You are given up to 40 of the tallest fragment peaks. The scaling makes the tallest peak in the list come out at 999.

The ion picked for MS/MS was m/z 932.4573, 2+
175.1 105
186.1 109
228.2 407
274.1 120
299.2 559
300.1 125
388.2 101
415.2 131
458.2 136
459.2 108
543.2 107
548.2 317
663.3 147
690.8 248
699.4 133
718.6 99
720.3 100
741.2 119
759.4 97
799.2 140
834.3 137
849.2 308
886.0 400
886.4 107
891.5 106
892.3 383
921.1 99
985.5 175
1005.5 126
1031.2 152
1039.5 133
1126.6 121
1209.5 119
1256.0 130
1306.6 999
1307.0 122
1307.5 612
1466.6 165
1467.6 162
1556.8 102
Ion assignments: 175.1 is y1 | 548.2 is y4 | 663.3 is y5 | 892.3 is y7 | 1005.5 is y8 | 1209.5 is y10 | 1306.6 is y11 | 1466.6 is y12 | 228.2 is b2 | 299.2 is b3 | 1467.6 is y12+i
Likeliest peptide: INAVC(cam)PGFIQTDMIER
How sure: almost certain, 99%
PTMs: carbamidomethylation on C5 | Molecular formula: C80H130N22O25S2 | Theoretical neutral mass: 1862.9019 Da | Precursor error: -1.0 ppm | Matched intensity: 43% | Protein match: Short-chain dehydrogenase/reductase SDR (Tery_2914, Q110J2) | Location: 182-197 | Protein's organism: Trichodesmium erythraeum | Order not fixed by the main ion series: I1-N2, G7-F8, Q10-T11, M13-E15

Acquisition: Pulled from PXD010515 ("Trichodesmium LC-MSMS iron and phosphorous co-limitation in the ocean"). Sample organism: Trichodesmium erythraeum IMS101. Digestion was done with trypsin. Data acquired on Orbitrap Fusion. The fragment scans are low resolution (about ±0.5 m/z).